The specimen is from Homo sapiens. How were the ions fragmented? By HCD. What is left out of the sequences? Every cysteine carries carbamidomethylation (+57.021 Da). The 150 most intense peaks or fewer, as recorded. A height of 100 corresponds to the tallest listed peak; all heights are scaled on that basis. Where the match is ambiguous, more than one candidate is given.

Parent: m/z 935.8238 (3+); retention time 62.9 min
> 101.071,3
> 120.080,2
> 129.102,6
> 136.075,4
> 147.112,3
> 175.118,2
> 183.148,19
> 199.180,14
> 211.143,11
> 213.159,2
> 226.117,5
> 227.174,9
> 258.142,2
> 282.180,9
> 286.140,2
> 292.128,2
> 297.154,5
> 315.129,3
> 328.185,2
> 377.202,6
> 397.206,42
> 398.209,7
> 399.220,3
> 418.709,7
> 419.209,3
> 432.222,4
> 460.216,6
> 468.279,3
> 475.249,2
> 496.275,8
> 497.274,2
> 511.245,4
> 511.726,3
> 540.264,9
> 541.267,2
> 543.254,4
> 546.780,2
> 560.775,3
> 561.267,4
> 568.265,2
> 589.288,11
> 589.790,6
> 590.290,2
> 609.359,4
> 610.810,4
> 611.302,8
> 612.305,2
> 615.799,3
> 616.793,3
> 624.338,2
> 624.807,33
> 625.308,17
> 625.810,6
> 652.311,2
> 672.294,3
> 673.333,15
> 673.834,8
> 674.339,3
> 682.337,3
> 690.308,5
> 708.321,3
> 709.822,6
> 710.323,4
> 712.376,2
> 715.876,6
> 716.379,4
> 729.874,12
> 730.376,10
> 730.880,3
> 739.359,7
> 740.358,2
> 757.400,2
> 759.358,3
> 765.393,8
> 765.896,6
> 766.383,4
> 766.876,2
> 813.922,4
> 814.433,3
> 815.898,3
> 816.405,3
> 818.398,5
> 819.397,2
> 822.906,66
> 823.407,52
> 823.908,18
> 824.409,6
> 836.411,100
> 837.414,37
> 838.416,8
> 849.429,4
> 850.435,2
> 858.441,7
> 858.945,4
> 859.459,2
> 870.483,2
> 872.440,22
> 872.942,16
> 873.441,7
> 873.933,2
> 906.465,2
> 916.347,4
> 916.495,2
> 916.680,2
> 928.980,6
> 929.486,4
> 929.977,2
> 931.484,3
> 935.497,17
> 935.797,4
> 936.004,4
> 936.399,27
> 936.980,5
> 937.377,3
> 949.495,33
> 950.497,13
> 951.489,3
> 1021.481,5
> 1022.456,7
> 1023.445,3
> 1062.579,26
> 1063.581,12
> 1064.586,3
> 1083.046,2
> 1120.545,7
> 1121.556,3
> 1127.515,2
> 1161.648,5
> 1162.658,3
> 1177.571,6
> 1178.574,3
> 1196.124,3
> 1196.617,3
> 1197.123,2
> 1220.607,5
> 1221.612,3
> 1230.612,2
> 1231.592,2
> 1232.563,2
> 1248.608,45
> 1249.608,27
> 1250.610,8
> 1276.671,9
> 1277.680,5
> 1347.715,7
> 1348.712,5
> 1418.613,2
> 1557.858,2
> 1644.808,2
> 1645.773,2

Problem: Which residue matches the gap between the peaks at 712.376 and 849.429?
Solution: gap=137.053; residue=histidine (H); residue mass=137.059

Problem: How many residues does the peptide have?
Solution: Number of residues: 27.

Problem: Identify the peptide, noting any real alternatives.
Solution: IIYQGHHGDVGAPIADVILPGAAYTEK (99%)

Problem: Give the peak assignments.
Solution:
ion	m/z
imm(Q)	101.071
y1-18	129.102
imm(Y)	136.075
y1	147.112
int. PI-28	183.148
a2	199.180
int. PI	211.143
int. VI	213.159
int. GAP	226.117
b2	227.174
y2-18	258.142
int. API	282.180
int. ADV	286.140
int. YQ	292.128
int. PGAA	297.154
int. DVI	328.185
y3	377.202
int. PIAD	397.206
int. PIAD M+1	398.209
int. IADV	399.220
y8^2	418.709
y8^2 M+1	419.209
int. PGAAY	460.216
y9^2	475.249
int. PIADV	496.275
int. PIADV M+1	497.274
b9^2	511.245
y4	540.264
y4 M+1	541.267
b10^2	560.775
int. PGAAYT	561.267
b11^2	589.288
b11^2 M+1	589.790
b11^2 M+2	590.290
int. PIADVI	609.359
y5	611.302
y5 M+1	612.305
b12-18^2	615.799
b12^2	624.807
b12^2 M+1	625.308
b12^2 M+2	625.810
b13^2	673.333
b13^2 M+1	673.834
b13^2 M+2	674.339
y6	682.337
b6	712.376
b14^2	729.874
b14^2 M+1	730.376
b14^2 M+2	730.880
y7	739.359
y7 M+1	740.358
b15^2	765.393
b15^2 M+1	765.896
y8-18	818.398
y8-18 M+1	819.397
b16^2	822.906
b16^2 M+1	823.407
b16^2 M+2	823.908
b16^2 M+3	824.409
y8	836.411
y8 M+1	837.414
y8 M+2	838.416
b7	849.429
b7 M+1	850.435
b17^2	872.440
b17^2 M+1	872.942
b17^2 M+2	873.441
b18^2	928.980
b18^2 M+1	929.486
y9-18	931.484
y9	949.495
y9 M+1	950.497
b9	1021.481
y10	1062.579
y10 M+1	1063.581
y10 M+2	1064.586
b10	1120.545
b10 M+1	1121.556
y11	1161.648
y11 M+1	1162.658
b11	1177.571
b11 M+1	1178.574
a12	1220.607
a12 M+1	1221.612
b12	1248.608
b12 M+1	1249.608
b12 M+2	1250.610
y12	1276.671
y12 M+1	1277.680
y13	1347.715
y13 M+1	1348.712
y15	1557.858
b16	1644.808

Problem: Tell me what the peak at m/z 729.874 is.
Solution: At m/z 729.874: b14^2, corresponding to the first 14 residues (IIYQGHHGDVGAPI), charge 2+.

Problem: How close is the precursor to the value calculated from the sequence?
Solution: We calculate m/z 935.8239, so the error is -0.1 ppm.

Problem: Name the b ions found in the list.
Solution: b2, b6, b7, b9, b10, b11, b12, b13, b14, b15, b16, b17 and b18.